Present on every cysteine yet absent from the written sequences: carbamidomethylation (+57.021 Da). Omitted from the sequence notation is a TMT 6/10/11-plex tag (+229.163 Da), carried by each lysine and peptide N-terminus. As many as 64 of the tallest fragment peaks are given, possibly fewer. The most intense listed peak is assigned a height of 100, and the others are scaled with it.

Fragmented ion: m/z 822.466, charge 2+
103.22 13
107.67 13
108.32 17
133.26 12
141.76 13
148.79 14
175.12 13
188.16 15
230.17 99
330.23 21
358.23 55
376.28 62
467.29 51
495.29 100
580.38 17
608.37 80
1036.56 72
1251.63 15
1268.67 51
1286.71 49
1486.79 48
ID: QHIPYREDK 95%
Mods: only the fixed ones
Molecular formula: C68[13C]8H120N18[15N]2O20
Calculated monoisotopic mass: 1642.9197 Da
Intensity explained: 75%
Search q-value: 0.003
Observed mass: 1642.917 Da
Fragment assignments:
whole tag 230.17
a1 330.23
b1 358.23
y1 376.28
a2 467.29
b2 495.29
a3 580.38
b3 608.37
y6 1036.56
b8-NH3 1251.63
y8 1286.71

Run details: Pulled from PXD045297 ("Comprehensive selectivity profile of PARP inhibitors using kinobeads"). Sample: Homo sapiens. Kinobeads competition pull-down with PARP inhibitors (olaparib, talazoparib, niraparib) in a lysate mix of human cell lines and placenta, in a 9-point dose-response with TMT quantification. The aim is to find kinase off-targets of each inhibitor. Recorded for this sample: material: lysate mix of HEK293, K-562, HepG2 cells and placenta; method: kinobeads pull-down, TMT labelled. Digest: trypsin.